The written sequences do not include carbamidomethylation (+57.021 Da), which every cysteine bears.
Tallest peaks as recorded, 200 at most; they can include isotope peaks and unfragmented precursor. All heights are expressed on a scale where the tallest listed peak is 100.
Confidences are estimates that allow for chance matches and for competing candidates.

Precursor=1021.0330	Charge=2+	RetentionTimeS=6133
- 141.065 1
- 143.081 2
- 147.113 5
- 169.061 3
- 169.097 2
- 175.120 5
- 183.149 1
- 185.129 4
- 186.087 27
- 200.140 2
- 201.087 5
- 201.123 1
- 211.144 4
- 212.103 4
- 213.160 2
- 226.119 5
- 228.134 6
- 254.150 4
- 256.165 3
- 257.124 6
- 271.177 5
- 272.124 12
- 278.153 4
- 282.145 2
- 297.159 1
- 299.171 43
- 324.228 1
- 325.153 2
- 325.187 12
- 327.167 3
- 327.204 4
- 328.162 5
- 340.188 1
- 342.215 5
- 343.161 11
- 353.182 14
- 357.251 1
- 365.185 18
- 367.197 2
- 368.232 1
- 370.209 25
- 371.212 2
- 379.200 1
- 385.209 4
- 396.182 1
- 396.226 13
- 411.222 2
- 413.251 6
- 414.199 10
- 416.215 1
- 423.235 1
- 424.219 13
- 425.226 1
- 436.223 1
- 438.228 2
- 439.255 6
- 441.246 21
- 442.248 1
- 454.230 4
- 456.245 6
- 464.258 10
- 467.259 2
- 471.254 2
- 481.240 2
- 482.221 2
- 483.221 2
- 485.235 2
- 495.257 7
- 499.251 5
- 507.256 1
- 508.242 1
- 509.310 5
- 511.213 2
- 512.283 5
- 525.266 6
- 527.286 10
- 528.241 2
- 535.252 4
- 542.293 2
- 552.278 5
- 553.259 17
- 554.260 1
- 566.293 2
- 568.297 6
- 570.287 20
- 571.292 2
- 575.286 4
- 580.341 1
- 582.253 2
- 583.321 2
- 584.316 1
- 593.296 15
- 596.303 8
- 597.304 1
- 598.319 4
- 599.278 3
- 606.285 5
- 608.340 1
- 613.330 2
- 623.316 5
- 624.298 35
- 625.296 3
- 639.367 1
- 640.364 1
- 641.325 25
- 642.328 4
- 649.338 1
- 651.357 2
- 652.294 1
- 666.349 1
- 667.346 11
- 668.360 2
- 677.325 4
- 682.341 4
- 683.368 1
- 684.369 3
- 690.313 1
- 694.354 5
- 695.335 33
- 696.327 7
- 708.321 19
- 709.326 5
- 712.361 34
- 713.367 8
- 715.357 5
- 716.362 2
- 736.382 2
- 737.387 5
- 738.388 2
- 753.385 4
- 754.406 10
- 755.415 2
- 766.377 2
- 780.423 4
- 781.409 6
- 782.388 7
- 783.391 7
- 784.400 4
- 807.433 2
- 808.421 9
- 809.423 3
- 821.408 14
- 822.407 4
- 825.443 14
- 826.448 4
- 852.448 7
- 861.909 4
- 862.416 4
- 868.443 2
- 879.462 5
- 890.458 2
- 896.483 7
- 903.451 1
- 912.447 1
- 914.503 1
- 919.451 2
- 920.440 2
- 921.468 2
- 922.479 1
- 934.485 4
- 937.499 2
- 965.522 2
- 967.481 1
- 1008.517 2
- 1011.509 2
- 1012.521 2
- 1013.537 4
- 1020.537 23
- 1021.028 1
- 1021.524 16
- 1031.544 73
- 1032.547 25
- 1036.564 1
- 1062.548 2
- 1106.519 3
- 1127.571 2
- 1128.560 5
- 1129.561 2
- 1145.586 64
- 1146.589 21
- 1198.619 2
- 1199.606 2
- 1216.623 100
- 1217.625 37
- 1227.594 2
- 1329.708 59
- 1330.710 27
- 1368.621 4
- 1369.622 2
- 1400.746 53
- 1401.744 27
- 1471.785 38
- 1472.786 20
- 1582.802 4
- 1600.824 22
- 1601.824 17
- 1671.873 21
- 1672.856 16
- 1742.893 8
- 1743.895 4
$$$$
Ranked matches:
#1 ANLAAEAAIANPLLDEVSMK 0.98
Mods: none | Calculated monoisotopic mass: 2040.0561 Da | Error: -2.3 ppm | Explained intensity: 77% | Bond coverage: 18 of 19 | Neutral mass: 2040.051 Da
Ions assigned:
| m/z | ion |
|---|---|
| 147.113 | y1+ |
| 278.153 | y2+ |
| 365.185 | y3+ |
| 464.258 | y4+ |
| 593.296 | y5+ |
| 708.321 | y6+ |
| 821.408 | y7+ |
| 934.485 | y8+ |
| 1031.544 | y9+ |
| 1145.586 | y10+ |
| 1216.623 | y11+ |
| 1329.708 | y12+ |
| 1400.746 | y13+ |
| 1471.785 | y14+ |
| 1600.824 | y15+ |
| 1671.873 | y16+ |
| 1742.893 | y17+ |
| 186.087 | b2+ |
| 299.171 | b3+ |
| 370.209 | b4+ |
| 441.246 | b5+ |
| 570.287 | b6+ |
| 641.325 | b7+ |
| 712.361 | b8+ |
| 825.443 | b9+ |
| 896.483 | b10+ |
| 575.286 | y5-H2O+ |
| 690.313 | y6-H2O+ |
| 1013.537 | y9-H2O+ |
| 1127.571 | y10-H2O+ |
| 1128.560 | y10-NH3+ |
| 1198.619 | y11-H2O+ |
| 1199.606 | y11-NH3+ |
| 1582.802 | y15-H2O+ |
| 169.061 | b2-NH3+ |
| 282.145 | b3-NH3+ |
| 353.182 | b4-NH3+ |
| 423.235 | b5-H2O+ |
| 424.219 | b5-NH3+ |
| 552.278 | b6-H2O+ |
| 553.259 | b6-NH3+ |
| 623.316 | b7-H2O+ |
| 624.298 | b7-NH3+ |
| 694.354 | b8-H2O+ |
| 695.335 | b8-NH3+ |
| 807.433 | b9-H2O+ |
| 808.421 | b9-NH3+ |
| 879.462 | b10-NH3+ |
| 271.177 | a3+ |
| 342.215 | a4+ |
| 413.251 | a5+ |
| 542.293 | a6+ |
| 613.330 | a7+ |
| 684.369 | a8+ |
| 1021.028 | parent++ |
| 143.081 | int AA |
| 183.149 | int PL-CO |
| 185.129 | int LA |
| 200.140 | int NL-CO |
| 201.087 | int AE |
| 211.144 | int PL |
| 212.103 | int NP |
| 228.134 | int NL |
| 256.165 | int LAA |
| 272.124 | int AAE |
| 324.228 | int PLL |
| 325.187 | int NPL |
| 327.204 | int AAIA |
| 343.161 | int AAEA |
| 385.209 | int LAAE |
| 396.226 | int IANP |
| 439.255 | int PLLD |
| 568.297 | int PLLDE |
| 371.212 | b4+ 13C |
| 425.226 | b5-NH3+ 13C |
| 442.248 | b5+ 13C |
| 554.260 | b6-NH3+ 13C |
| 571.292 | b6+ 13C |
| 625.296 | b7-NH3+ 13C |
| 642.328 | b7+ 13C |
| 709.326 | y6+ 13C |
| 713.367 | b8+ 13C |
| 809.423 | b9-NH3+ 13C |
| 822.407 | y7+ 13C |
| 826.448 | b9+ 13C |
| 1032.547 | y9+ 13C |
| 1129.561 | y10-NH3+ 13C |
| 1146.589 | y10+ 13C |
| 1217.625 | y11+ 13C |
| 1330.710 | y12+ 13C |
| 1401.744 | y13+ 13C |
| 1472.786 | y14+ 13C |
| 1601.824 | y15+ 13C |
| 1743.895 | y17+ 13C |

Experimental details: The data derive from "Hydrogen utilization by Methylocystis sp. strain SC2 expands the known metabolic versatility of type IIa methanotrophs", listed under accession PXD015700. The sample is from Methylocystis hydrogenophila. The protease used was trypsin. Analysis was carried out on Q Exactive.